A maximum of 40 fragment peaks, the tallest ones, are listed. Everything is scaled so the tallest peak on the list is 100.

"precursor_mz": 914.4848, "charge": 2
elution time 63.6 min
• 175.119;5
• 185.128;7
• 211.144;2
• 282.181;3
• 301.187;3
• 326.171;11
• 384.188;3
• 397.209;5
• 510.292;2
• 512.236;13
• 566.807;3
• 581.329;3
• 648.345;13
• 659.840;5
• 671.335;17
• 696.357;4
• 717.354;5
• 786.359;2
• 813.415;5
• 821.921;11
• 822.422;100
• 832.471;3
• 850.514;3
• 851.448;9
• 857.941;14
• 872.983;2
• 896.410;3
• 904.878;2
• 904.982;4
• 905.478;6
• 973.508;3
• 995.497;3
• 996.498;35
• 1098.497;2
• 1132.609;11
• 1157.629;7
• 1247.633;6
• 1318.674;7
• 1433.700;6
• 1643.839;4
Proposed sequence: IAPLDADK(+8)PLDQQTER(+10) - 99%
Calculated mass: 1826.9493 Da; Matched intensity: 85%; Cleavages seen: 11 of 15; Observed mass: 1826.955 Da
Peaks accounted for:
* 185.128 = b2
* 211.144 = internal-PL
* 282.181 = b3
* 326.171 = internal-PLD
* 397.209 = y3-H2O
* 510.292 = b5
* 512.236 = internal-PLDAD
* 566.807 = y9(2+)
* 581.329 = b6
* 648.345 = internal-PLDADK(+8)
* 659.840 = y11(2+)
* 671.335 = y5
* 696.357 = b7
* 717.354 = y12(2+)
* 786.359 = y6
* 813.415 = b15-H2O(2+)
* 822.422 = b15(2+)
* 832.471 = b8
* 857.941 = y15(2+)
* 905.478 = parent-H2O(2+)
* 996.498 = y8
* 1132.609 = y9
* 1157.629 = b11
* 1247.633 = y10
* 1318.674 = y11
* 1433.700 = y12
* 1643.839 = b15

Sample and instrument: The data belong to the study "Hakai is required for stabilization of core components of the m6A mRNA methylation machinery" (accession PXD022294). This sample is of Drosophila melanogaster origin. Experimental condition: strain: S2R+; material: cells; silac mix: Hakai knockdown (heavy) vs lacZ control knockdown (light), forward. The protease used was trypsin. The instrument in this experiment was Q Exactive Plus; ions were fragmented by HCD.